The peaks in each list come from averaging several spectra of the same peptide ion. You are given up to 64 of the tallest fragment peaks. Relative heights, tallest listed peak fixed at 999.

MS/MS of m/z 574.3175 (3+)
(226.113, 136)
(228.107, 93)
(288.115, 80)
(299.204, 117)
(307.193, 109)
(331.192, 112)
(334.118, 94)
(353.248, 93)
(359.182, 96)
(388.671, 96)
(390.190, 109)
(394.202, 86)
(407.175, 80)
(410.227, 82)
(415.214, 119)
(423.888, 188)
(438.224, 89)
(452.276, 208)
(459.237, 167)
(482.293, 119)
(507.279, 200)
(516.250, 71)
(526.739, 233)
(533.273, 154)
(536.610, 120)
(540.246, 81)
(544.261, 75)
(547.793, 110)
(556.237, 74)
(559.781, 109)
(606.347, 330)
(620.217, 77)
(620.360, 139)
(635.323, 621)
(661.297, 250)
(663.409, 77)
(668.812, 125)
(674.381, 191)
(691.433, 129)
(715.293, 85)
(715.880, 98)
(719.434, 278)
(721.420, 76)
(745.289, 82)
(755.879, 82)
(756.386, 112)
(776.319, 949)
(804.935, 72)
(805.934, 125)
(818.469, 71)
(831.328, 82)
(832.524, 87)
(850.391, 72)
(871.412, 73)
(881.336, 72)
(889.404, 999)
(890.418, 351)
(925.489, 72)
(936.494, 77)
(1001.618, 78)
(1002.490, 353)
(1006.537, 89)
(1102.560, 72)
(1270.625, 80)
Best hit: LPAGLPAVLLDSDHFR [secure, 99%]
Modified residues: none
Calculated monoisotopic mass: 1719.9308 Da
Intensity explained: 54%
Backbone bonds with an ion: 9 of 15
Residues whose order the peaks leave open: A3-L5, P6-A7, S12-D13, H14-R16
Ion assignments: 226.113 internal PAG | 388.671 y6^2 | 452.276 b5 | 459.237 y3 | 507.279 internal PAGLPA | 536.610 y15^3 | 556.237 y4-H2O | 620.360 b7 | 635.323 y11^2 | 661.297 y5 | 691.433 a8 | 719.434 b8 | 755.879 y14^2 | 756.386 y14^2 13C | 776.319 y6 | 832.524 b9 | 871.412 y7-H2O | 889.404 y7 | 890.418 y7 13C | 1002.490 y8

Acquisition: The sample under study is from Zea mays. Fragmented by CID.